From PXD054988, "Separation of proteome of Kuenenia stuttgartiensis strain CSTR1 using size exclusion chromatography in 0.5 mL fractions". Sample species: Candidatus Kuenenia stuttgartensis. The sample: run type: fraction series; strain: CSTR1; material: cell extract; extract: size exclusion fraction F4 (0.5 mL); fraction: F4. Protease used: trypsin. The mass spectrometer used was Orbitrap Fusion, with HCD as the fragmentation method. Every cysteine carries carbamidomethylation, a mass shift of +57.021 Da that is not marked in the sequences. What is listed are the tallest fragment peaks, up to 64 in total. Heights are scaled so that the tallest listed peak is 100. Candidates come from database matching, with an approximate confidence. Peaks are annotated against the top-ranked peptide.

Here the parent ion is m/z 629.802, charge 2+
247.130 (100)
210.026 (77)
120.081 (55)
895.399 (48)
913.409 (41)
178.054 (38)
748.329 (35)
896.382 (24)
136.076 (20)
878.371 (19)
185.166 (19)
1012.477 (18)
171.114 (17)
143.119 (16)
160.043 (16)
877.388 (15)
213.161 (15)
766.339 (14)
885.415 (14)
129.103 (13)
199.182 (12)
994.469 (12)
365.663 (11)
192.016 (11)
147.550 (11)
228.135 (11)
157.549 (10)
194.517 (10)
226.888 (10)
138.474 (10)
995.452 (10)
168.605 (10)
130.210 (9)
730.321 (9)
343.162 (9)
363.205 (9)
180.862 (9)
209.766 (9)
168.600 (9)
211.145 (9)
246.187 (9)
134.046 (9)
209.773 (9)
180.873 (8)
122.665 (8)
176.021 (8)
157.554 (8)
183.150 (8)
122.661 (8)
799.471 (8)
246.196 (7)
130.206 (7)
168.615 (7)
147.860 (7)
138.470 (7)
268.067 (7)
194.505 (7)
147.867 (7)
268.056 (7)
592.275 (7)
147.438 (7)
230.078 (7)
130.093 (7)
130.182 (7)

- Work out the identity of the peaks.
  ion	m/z
y1 +D	134.046
y2 +I	247.130
b2 +VA	171.114
b3 +G	228.135
b6 +YSN	592.275
b8 +SS	766.339
b9 +F	913.409
b10 +V	1012.477
b8-H2O	748.329
b9-H2O	895.399
b9-NH3	896.382
b10-H2O	994.469
b10-NH3	995.452
a2	143.119
a9	885.415
internal-VI-CO	185.166
internal-VI	213.161
imm. F	120.081
imm. Y	136.076

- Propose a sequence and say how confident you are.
    VAGYSNSSFVID: 99%

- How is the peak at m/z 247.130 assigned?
  You are looking at y2 at m/z 247.130, which corresponds to the last 2 residues (ID), charge 1+.

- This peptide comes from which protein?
  S-layer protein (KsCSTR_09970, A0A6G7GLF5, Kuenenia stuttgartiensis), residues 563 to 574.

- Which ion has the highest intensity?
  The peak at m/z 247.130 is the ion y2, which here means the last 2 residues (ID), charge 1+.